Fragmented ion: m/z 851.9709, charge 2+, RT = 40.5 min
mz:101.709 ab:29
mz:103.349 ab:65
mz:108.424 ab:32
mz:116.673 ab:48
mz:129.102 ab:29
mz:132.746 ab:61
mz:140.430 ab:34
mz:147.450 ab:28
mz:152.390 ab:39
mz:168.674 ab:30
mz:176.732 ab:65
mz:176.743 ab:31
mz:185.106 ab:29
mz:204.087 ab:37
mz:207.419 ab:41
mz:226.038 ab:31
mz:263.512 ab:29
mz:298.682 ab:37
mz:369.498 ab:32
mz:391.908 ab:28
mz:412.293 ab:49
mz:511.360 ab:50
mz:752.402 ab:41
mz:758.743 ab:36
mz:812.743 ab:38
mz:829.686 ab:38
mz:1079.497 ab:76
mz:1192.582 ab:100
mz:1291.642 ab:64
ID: KALVVITDNNSGTDKK
Confidence: highly likely, 90%
Alternative assignments: n/a
Molecular formula: C72H127N21O26 | Precursor error: +0.7 ppm | Intensity explained: 33% | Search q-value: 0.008 | From protein: Hemicentin-like protein (g11674, M1HHN9) | Neutral mass: 1701.927 Da | Order taken from the database: K1-A2, L3-V4, T7-K16
Assigned peaks: 1192.58 is y11; 1079.50 is y10; 1291.64 is y12; 511.36 is b5; 412.29 is b4; 752.40 is y14^2+; 129.10 is y1-H2O

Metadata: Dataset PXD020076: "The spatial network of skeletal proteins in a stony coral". In terms of species, the sample is from Stylophora pistillata. The peptides result from digestion with trypsin. Tandem mass spectra were obtained on Q Exactive HF.